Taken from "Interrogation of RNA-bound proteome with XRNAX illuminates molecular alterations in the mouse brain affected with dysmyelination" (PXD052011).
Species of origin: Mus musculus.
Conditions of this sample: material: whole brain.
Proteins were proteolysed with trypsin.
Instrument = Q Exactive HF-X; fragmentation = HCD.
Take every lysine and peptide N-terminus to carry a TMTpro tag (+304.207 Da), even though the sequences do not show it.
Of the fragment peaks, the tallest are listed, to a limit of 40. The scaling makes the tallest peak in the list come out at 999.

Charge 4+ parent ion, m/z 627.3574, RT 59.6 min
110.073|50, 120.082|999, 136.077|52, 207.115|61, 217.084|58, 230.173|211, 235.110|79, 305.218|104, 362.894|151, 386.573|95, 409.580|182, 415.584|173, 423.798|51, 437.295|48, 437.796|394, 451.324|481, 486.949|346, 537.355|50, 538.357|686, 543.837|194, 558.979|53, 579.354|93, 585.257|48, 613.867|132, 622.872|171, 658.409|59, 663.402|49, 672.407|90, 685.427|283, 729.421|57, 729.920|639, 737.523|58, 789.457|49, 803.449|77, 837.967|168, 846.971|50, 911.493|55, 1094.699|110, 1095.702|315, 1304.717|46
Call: KHPDASVN[Deamidated]FSEFSK
ID confidence: high
PTMs: deamidation on N8
Calculated monoisotopic mass: 2505.3685 Da
Precursor error: +12.7 ppm
Bond coverage: 12 of 13
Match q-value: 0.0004
Observed mass: 2505.400 Da
Residues the ladder does not order: P3-D4
Assigned peaks: y1+ (451.324), y2+ (538.357), y3+ (685.427), b1+ (737.523), b2++ (437.796), b4++ (543.837), b4+++ (362.894), b5++ (579.354), b5+++ (386.573), b6++ (622.872), b6+++ (415.584), b7++ (672.407), b8++ (729.920), b8+++ (486.949), b9++ (803.449), b10++ (846.971), b11++ (911.493), b6-H2O++ (613.867), b7-H2O++ (663.402), b10-H2O++ (837.967), FS-CO internal (207.115), SE internal (217.084), FS internal (235.110), PDASVN[Deamidated] internal (585.257), immonium H (110.073), immonium F (120.082), tag ion (305.218)